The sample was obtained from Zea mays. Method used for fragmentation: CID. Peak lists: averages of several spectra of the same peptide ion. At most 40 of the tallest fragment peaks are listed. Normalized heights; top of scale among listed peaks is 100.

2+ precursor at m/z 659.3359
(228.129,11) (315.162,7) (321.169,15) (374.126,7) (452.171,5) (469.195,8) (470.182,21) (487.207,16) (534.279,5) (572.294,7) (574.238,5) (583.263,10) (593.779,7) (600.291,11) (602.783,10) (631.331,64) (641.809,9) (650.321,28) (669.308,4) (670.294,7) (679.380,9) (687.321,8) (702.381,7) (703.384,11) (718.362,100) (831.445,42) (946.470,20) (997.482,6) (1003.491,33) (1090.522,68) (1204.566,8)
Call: LNSGDISPNVSSK
Chance of being right: 99%
Modified residues: none
Formula: C54H92N16O22
Monoisotopic mass: 1316.6572 Da
Bond coverage: 9 of 12
Order not shown by the fragments: N9-V10, S11-K13
Marked peaks:
y3 +SSK	321.17
y5 +NV	534.28
y6 +P	631.33
y7 +S	718.36
y8 +I	831.45
y9 +D	946.47
y10 +G	1003.49
y11 +S	1090.52
y12 +N	1204.57
y12++	602.78
b2 +LN	228.13
b3 +S	315.16
b5 +GD	487.21
b6 +I	600.29
b7 +S	687.32
b10 +PNV	997.48
y12-H2O++	593.78
b5-H2O	469.20
b5-NH3	470.18
b6-NH3	583.26
b7-H2O	669.31
b7-NH3	670.29
a6	572.29
precursor-H2O++	650.32
int NSGD	374.13